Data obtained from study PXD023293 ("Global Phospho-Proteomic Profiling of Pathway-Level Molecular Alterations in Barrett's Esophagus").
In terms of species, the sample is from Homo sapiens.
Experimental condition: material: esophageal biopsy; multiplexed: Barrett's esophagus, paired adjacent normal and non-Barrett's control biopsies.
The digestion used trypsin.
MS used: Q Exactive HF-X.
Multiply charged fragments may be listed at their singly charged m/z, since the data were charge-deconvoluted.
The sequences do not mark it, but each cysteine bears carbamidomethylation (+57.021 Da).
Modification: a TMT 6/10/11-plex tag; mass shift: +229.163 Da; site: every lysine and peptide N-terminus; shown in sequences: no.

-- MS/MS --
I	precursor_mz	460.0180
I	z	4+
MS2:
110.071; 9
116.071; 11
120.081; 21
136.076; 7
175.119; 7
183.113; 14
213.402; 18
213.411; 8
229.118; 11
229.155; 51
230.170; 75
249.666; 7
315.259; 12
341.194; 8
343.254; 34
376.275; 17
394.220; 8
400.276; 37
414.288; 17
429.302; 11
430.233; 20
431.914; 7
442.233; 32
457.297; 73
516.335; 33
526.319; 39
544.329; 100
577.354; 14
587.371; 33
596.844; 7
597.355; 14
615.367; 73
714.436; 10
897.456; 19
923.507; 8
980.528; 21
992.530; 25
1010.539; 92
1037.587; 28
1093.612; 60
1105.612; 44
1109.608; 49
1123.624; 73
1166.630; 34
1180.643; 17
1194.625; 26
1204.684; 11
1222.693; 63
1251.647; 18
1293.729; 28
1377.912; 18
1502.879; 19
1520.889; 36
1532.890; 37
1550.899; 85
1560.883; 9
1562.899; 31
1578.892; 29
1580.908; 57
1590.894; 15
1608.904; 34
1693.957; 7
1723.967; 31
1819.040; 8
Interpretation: LGGSAVISLEGKPL with a calcium ion in place of two protons (+37.947 Da); the site is not settled (confidence 90%)
From protein: Cofilin-1 (CFL1, P23528); Observed mass: 1836.043 Da
Matched peaks:
* 229.155 = y2
* 923.507 = y6
* 1010.539 = y7
* 1123.624 = y8
* 1222.693 = y9
* 1293.729 = y10
* 343.254 = b1
* 400.276 = b2
* 457.297 = b3
* 544.329 = b4
* 615.367 = b5
* 714.436 = b6
* 1194.625 = b10
* 1251.647 = b11
* 1608.904 = b12
* 992.530 = y7-18
* 1105.612 = y8-18
* 1204.684 = y9-18
* 526.319 = b4-18
* 597.355 = b5-18
* 1590.894 = b12-18
* 315.259 = a1
* 429.302 = a3
* 516.335 = a4
* 587.371 = a5
* 1166.630 = a10
* 1580.908 = a12
* 230.170 = intact tag